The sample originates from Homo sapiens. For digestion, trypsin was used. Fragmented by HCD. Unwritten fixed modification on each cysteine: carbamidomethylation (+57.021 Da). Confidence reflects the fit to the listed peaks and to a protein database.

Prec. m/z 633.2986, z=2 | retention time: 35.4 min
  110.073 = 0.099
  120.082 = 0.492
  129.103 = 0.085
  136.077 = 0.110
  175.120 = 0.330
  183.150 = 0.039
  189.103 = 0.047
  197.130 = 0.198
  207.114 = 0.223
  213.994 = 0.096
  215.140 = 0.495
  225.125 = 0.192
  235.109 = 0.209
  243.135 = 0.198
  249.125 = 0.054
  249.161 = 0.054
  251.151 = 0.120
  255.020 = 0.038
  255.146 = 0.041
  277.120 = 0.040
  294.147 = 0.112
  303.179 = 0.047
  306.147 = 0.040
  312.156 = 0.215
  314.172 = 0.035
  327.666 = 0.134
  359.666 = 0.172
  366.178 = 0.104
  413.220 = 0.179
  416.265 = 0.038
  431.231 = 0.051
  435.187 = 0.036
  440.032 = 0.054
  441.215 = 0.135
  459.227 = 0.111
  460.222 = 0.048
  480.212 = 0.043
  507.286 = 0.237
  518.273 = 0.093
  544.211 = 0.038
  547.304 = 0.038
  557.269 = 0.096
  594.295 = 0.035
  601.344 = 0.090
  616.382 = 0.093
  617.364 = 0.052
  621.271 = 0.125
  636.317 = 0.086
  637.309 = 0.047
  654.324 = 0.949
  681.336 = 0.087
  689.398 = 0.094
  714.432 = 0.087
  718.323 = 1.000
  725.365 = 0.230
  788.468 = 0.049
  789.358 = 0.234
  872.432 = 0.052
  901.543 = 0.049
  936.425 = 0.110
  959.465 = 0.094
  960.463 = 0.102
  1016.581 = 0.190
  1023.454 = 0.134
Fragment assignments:
ion	m/z
immonium F	120.08
y1	175.12
int(SF-CO)	207.11
a2	215.14
b2-H2O	225.13
int(SF)	235.11
b2	243.14
int(SFA)	306.15
b3-H2O	312.16
y6-CH4SO++	327.67
y6++	359.67
int(FAPP)	413.22
b4-H2O	459.23
int(PPM[Oxidation]SD)	544.21
y5-CH4SO	557.27
y5	621.27
y6-CH4SO	654.32
y6	718.32
y7-CH4SO	725.37
y7	789.36
y8-CH4SO	872.43
y8	936.43
y9-CH4SO	959.47
y9-CH4SO isotope	960.46
y9	1023.45
Interpretation: ELSFAPPM[Oxidation]SDR
Confidence: 99%
Could also be: nothing close
Mods: oxidation on M8
Formula: C54H84N14O19S
Calculated mass: 1264.5758 Da
Explained intensity: 67%
Cleavages seen: 6 of 10
From protein: Paired amphipathic helix protein Sin3b (SIN3B, O75182)
Protein positions: 370-380
Order not fixed by the main ion series: E1-L2, P7-D10